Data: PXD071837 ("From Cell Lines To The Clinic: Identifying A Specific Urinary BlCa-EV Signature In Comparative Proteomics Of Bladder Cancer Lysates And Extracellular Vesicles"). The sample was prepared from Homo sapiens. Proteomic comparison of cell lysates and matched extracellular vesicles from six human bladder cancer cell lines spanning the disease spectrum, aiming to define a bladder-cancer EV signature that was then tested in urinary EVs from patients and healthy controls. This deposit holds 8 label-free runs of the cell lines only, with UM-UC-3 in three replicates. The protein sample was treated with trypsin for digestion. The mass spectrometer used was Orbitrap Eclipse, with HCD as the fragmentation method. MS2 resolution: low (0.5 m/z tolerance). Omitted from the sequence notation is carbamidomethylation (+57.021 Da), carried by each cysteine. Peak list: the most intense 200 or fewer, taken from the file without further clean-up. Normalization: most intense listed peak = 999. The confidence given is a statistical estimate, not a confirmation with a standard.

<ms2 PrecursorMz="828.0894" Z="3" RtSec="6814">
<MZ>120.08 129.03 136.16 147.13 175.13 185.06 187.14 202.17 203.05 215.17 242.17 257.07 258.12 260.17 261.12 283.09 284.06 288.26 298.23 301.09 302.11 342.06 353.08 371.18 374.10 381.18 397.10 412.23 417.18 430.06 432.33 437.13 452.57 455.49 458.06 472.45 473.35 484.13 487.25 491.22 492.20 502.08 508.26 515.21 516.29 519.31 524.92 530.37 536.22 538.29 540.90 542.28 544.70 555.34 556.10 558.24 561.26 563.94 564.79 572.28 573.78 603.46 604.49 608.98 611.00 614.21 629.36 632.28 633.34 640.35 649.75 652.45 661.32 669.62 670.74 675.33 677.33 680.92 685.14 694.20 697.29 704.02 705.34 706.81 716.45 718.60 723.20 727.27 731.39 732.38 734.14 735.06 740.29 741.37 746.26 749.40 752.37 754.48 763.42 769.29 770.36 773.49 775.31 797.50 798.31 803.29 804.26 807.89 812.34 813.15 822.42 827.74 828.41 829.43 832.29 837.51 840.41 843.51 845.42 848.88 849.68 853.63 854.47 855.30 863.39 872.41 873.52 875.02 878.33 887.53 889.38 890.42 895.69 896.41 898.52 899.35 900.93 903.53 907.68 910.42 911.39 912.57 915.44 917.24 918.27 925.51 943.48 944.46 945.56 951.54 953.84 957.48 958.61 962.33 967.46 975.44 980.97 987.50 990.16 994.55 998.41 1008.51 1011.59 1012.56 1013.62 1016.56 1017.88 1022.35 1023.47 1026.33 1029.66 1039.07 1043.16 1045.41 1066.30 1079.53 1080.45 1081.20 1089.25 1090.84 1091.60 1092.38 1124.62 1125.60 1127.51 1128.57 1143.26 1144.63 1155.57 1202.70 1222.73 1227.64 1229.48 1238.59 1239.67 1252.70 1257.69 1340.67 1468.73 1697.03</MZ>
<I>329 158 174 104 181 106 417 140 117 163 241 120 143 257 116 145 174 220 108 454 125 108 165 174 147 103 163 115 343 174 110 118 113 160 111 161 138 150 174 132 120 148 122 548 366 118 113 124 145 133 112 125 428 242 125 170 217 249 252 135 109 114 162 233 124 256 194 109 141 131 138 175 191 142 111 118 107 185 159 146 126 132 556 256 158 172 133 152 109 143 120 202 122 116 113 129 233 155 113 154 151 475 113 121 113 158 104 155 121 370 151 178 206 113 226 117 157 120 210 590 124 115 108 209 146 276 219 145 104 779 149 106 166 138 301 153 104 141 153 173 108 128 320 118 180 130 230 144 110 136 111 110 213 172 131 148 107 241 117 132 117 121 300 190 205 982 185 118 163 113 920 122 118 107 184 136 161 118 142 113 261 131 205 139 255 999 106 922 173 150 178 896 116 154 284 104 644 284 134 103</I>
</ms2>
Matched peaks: y15(2+) (848.88) | b3 (301.09) | y14(2+) (813.15) | y7 (898.52) | y8 (1011.59) | y19(2+) (1091.60) | y2 (260.17) | b5 (561.26) | y9 (1124.62) | y10 (1238.59) | y7 iso1 (899.35) | b2 (202.17) | y9 iso1 (1125.60) | y5 (640.35) | y18(2+) (1026.33) | b4 (432.33) | y1 (147.13)
Peptide: NSVMELIAN[+0.9840]GTLNILEEENHIK (40%); NSVMELIANGTLN[+0.9840]ILEEENHIK (40%); NSVMELIANGTLNILEEEN[+0.9840]HIK (15%)
Localization is not certain.
Source protein: Exportin-5 (XPO5, Q9HAV4)
Location: 92-113
Taxon: Homo sapiens
Measured neutral mass: 2481.246 Da